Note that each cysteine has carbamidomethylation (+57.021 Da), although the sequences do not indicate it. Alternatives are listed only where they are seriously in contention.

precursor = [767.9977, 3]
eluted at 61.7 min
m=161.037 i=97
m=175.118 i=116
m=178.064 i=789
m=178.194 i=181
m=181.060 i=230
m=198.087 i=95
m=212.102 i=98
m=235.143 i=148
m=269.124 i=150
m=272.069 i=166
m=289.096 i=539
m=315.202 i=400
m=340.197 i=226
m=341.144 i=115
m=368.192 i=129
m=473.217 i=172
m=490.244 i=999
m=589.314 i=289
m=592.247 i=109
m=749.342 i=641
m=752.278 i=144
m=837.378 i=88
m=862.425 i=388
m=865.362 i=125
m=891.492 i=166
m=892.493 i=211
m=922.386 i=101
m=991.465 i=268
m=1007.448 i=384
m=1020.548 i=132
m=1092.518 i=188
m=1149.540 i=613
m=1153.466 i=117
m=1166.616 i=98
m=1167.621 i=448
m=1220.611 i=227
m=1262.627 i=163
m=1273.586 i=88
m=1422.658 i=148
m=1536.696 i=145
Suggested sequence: CQPNEHNCLGTELCVPMSR
Assignment confidence: firm
Calculated monoisotopic mass: 2300.9759 Da
Share of listed intensity explained: 59%
Taxon: Homo sapiens
Observed mass: 2300.971 Da
Stretches of unproven order: C1-Q2, P3-E5, P16-S18
Fragment ions: 175.118 = y1; 212.102 = internal-PN; 272.069 = b2-NH3; 289.096 = b2; 341.144 = internal-PNE; 473.217 = y4-NH3; 490.244 = y4; 589.314 = y5; 592.247 = internal-PNEHN; 749.342 = y6; 752.278 = internal-PNEHNC; 837.378 = y14++; 862.425 = y7; 991.465 = y8; 1007.448 = y17++; 1092.518 = y9; 1149.540 = y10; 1153.466 = b9; 1262.627 = y11; 1422.658 = y12; 1536.696 = y13
Probable second peptide in the scan: GPNVFQGYLKDPAK, charge 2, m/z 767.40; its peaks: 269.124 = b3; 315.202 = y3; 368.192 = b4; 891.492 = y8; 1166.616 = y10

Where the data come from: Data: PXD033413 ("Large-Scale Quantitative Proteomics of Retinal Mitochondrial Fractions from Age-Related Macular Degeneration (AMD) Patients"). The sample was sourced from Homo sapiens. Sample conditions: material: retinal pigment epithelium, organelle-enriched fraction; clinical group: no AMD (Minnesota Grading System stage 1). Digested with trypsin. Which instrument? Orbitrap Fusion Lumos.